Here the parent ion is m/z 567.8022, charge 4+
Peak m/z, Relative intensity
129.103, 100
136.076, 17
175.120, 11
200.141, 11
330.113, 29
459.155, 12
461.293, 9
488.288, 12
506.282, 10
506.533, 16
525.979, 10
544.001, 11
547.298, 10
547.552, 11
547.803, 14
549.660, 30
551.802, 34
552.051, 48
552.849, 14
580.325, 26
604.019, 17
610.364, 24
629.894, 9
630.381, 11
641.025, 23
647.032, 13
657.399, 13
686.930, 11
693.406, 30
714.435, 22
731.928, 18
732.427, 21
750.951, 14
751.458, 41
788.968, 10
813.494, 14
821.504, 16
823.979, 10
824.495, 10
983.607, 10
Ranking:
#1 [Gln->pyro-Glu]-QAM[Oxidation]EYAIDKDALVKLYNKR, probability 0.99
Mods: cyclisation to pyroglutamate on the N-terminus and oxidation on M3 | Bond coverage: 11 of 18 | Protein: Heme-binding protein A (DEACI_2838, A0A8S0Y3K4) | Position in protein: 334-352 | Protein's organism: Acididesulfobacillus acetoxydans | Residues the ladder does not order: Q1-M3, D8-K9, A11-V13, Y16-K18
Ions assigned: y1 +R 175.120 | y4 +YNK 580.325 | y5 +L 693.406 | y6 +K 821.504 | y9^2 +ALV 552.849 | y10^2 +D 610.364 | y12^2 +DK 731.928 | y12^3 488.288 | y13^3 +I 525.979 | y14^2 +A 823.979 | y14^3 549.660 | y15^3 +Y 604.019 | y16^3 +E 647.032 | b3 +[Gln->pyro-Glu]-QAM[Oxidation] 330.113 | b4 +E 459.155 | p-CH4SO^4 551.802 | imm(Y) 136.076 | p-CH4SO^4 M+1 552.051 | y12^2 M+1 732.427

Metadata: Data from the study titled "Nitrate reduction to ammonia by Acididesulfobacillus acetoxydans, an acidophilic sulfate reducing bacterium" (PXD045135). Sampled organism(s): Acididesulfobacillus acetoxydans. The sample: strain: DSM 29876; material: cells; medium: anoxic basal medium with glycerol and yeast extract; time: mid-exponential phase; treatment: sulfate as electron acceptor (20 mM sulfate). Peptides were generated by digestion with trypsin. Precursors were fragmented using HCD; instrument: Orbitrap Exploris 480.